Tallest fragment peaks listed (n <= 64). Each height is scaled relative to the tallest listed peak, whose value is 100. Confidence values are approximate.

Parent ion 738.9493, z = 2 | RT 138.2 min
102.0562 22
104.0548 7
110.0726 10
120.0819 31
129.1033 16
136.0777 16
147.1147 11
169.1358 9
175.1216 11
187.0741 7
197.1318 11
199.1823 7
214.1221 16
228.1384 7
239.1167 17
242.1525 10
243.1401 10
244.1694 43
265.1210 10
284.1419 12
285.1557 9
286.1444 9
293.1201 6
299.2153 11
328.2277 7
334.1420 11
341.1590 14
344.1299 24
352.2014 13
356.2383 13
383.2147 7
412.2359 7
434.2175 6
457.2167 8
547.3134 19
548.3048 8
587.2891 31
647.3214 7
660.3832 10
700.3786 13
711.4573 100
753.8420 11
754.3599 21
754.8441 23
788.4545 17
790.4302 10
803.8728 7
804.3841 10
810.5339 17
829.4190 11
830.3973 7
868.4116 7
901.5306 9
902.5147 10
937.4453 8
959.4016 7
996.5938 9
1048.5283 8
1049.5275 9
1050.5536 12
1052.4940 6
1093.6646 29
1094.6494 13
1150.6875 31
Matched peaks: y1 +R (175.12), y7 (711.46), y7++ (356.24), y8 +V (810.53), y9 +W (996.59), y10 +P (1093.66), y11 +G (1150.69), b3 +VGG (214.12), a2 (129.10), int GGL (228.14), int PWV (383.21)
Top hit: VGGLGPWVPLAALAR (very high, 99%)
Modified residues: none
Calculated mass: 1475.8613 Da
Mass error: +15.4 ppm
Explained intensity: 28%
Source protein: RNA-binding protein 15 (RBM15, Q96T37)
Position in protein: 459-473
Measured neutral mass: 1475.884 Da
Peptide ends: one end was not made by the enzyme
Residues whose order the peaks leave open: V1-G3, P9-A14

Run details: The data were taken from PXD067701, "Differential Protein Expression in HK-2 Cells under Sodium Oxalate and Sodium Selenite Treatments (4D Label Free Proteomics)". Origin (species): Homo sapiens. Sample details: strain: HK-2; material: cells. The enzyme used for digestion was trypsin. Spectra were acquired by HCD fragmentation; the instrument was Q Exactive.